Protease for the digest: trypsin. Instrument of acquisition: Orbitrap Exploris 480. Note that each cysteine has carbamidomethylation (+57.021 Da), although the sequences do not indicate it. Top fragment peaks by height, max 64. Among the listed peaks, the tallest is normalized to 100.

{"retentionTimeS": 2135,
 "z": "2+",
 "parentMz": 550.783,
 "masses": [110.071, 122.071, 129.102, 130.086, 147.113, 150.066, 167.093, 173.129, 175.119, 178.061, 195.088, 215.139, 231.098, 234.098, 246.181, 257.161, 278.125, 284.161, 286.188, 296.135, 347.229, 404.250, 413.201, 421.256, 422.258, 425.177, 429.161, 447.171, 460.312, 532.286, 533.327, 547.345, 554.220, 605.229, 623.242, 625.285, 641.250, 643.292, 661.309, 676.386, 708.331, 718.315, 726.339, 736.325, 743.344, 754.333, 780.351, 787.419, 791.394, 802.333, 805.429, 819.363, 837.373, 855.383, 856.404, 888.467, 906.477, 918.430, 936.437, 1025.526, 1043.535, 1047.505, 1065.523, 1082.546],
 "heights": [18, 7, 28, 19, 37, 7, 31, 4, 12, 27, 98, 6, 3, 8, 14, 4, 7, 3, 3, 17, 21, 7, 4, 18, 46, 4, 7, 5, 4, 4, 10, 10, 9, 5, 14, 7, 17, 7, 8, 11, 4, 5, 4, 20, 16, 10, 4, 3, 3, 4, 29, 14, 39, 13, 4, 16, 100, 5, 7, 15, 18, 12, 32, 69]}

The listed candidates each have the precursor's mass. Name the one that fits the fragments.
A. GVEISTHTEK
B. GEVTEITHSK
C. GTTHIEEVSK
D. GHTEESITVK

The answer is D. b and y ions matched to peaks: 3 for A, 2 for B, 2 for C and 16 for D.

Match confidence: 0.99
What each peak is:
* 906.477 = y(8)
* 195.088 = b(2)
* 837.373 = b(8)-H2O
* 147.113 = y(1)
* 167.093 = a(2)
* 805.429 = y(7)
* 129.102 = y(1)-H2O
* 347.229 = y(3)
* 736.325 = b(7)-H2O
* 130.086 = y(1)-NH3
* 1043.535 = y(9)
* 110.071 = immonium H
* 296.135 = b(3)
* 641.250 = b(6)
* 888.467 = y(8)-H2O
* 1025.526 = y(9)-H2O
* 623.242 = b(6)-H2O
* 246.181 = y(2)
* 855.383 = b(8)
* 676.386 = y(6)
* 547.345 = y(5)
* 754.333 = b(7)
* 554.220 = b(5)
* 936.437 = b(9)-H2O
* 278.125 = b(3)-H2O
* 215.139 = int. IT
* 447.171 = int. TEES
* 726.339 = a(7)
* 460.312 = y(4)
* 425.177 = b(4)
* 787.419 = y(7)-H2O
* 231.098 = int. TE